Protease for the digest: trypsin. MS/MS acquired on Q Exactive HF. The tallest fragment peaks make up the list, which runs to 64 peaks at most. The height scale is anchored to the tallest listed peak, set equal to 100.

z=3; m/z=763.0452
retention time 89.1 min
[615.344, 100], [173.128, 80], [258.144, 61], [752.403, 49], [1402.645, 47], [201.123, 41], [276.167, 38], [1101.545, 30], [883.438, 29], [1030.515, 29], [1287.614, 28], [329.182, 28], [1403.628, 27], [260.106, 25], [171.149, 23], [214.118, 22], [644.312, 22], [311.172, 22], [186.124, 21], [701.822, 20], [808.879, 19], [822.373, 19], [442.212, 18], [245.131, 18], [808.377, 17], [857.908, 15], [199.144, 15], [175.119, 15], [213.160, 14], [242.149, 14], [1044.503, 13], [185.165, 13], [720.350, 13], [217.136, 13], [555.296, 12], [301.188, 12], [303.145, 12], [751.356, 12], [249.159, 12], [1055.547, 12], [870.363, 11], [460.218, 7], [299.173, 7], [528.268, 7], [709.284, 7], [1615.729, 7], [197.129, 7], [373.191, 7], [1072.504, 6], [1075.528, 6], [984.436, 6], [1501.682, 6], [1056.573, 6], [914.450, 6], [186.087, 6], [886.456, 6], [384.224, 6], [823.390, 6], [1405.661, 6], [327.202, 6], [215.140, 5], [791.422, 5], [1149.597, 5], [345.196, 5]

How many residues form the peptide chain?
Residue count: 21.

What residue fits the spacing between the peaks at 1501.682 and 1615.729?
The separation is 114.047, consistent with asparagine (N) at residue mass 114.043.

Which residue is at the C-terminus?
R (arginine).

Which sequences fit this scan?
  SLGAMLVNVDGEAFMHPLETR - 0.99

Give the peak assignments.
y1 +R at 175.119, y2 +T at 276.167, y5 +PLE at 615.344, y6 +H at 752.403, y7 +M at 883.438, y8 +F at 1030.515, y9 +A at 1101.545, y11 +GE at 1287.614, y11^2 at 644.312, y12 +D at 1402.645, y12^2 at 701.822, y13 +V at 1501.682, y13^2 at 751.356, y14 +N at 1615.729, y14^2 at 808.377, y15^2 +V at 857.908, y16^2 +L at 914.450, b2 +SL at 201.123, b3 +G at 258.144, b4 +A at 329.182, b5 +M at 460.218, y5-18^2 at 299.173, b4-18 at 311.172, b5-18 at 442.212, b6-18 at 555.296, a2 at 173.128, a4 at 301.188, internal LV-28 at 185.165, internal VN-28 at 186.124, internal LV at 213.160, internal VN at 214.118, internal ML-28 at 217.136, internal LGA at 242.149, internal ML at 245.131, internal GAM at 260.106, internal LVN at 327.202, internal LGAM at 373.191, y14^2 isotope at 808.879

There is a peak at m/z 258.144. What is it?
mz=258.144; ion=b3; description=the first 3 residues (SLG), charge 1+

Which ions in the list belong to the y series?
y1, y2, y5, y6, y7, y8, y9, y11, y12, y13, y14, y15 and y16.

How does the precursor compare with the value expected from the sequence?
The calculated m/z comes out at 763.0452, for an error of 0.0 ppm.